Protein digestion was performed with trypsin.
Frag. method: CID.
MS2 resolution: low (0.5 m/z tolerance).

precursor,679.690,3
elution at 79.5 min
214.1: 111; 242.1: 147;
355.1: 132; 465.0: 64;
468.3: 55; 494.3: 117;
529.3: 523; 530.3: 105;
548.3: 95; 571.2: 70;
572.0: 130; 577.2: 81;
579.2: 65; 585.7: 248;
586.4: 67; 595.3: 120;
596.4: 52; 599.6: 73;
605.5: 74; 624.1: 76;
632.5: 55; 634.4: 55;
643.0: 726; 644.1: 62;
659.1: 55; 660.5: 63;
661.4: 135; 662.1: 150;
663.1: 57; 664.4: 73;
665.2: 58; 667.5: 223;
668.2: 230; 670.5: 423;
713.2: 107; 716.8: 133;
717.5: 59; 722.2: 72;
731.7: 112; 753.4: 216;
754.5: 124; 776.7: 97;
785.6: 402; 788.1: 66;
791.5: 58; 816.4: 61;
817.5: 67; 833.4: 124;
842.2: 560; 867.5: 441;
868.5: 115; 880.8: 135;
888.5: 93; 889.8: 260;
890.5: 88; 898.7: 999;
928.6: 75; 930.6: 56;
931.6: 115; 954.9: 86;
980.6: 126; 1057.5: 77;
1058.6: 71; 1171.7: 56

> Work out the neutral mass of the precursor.
2036.048 Da, calculated as (m/z − 1.00728) × 3.

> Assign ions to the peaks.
{"494.3": "y4+", "595.3": "y5+ +T", "753.4": "y7+ +AS", "867.5": "y8+ +N", "980.6": "y9+ +L", "716.8": "y13++", "785.6": "y14++ +H", "842.2": "y15++ +L", "898.7": "y16++ +I", "954.9": "y17++ +L", "242.1": "b2+ +[Carbamidomethyl]-AL", "355.1": "b3+ +I", "468.3": "b4+ +L", "605.5": "b5+ +H", "791.5": "b7+ +AD", "928.6": "b8+ +H", "465.0": "b8++", "1057.5": "b9+ +E", "529.3": "b9++", "585.7": "b10++ +L", "643.0": "b11++ +N", "722.2": "b13++ +AS", "664.4": "y6-H2O+", "214.1": "a2+", "596.4": "y5+ iso1", "754.5": "y7+ iso1", "868.5": "y8+ iso1"}

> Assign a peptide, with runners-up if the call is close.
[Carbamidomethyl]-ALILHADHELNASTFTAR
Conf.: very likely

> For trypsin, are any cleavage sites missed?
There are none.